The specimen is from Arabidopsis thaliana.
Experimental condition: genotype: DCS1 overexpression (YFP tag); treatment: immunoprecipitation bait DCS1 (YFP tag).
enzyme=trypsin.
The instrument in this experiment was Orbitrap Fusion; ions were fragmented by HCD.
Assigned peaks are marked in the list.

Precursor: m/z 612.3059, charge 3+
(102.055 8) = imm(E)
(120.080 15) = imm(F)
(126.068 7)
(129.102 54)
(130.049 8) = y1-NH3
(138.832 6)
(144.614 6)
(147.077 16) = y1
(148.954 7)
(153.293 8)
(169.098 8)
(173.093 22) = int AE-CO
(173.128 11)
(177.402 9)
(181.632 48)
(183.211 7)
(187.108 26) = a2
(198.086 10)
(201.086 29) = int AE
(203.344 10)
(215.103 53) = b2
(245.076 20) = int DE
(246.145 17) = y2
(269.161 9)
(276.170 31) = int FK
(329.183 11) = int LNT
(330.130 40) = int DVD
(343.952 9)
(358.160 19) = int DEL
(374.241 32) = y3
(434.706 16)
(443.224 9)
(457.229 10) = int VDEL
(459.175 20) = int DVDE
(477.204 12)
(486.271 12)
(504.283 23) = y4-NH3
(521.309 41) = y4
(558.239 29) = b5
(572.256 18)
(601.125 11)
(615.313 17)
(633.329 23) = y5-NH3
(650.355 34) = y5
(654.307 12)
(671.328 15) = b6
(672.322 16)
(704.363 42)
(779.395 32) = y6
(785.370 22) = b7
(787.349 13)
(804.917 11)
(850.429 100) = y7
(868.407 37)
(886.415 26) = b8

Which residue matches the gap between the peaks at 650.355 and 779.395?
The gap is 129.040, which matches glutamate (E), residue mass 129.043.

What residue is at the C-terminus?
That is glutamine (Q).

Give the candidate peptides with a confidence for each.
VDVDELNTVAEEFKVQ
Estimated confidence: 99%

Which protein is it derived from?
Thioredoxin H3 (TRX3, Q42403), residues 64 to 79.

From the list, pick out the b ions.
b2, b5, b6, b7 and b8.

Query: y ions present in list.
y1, y2, y3, y4, y5, y6 and y7.

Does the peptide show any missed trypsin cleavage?
1, located after K14.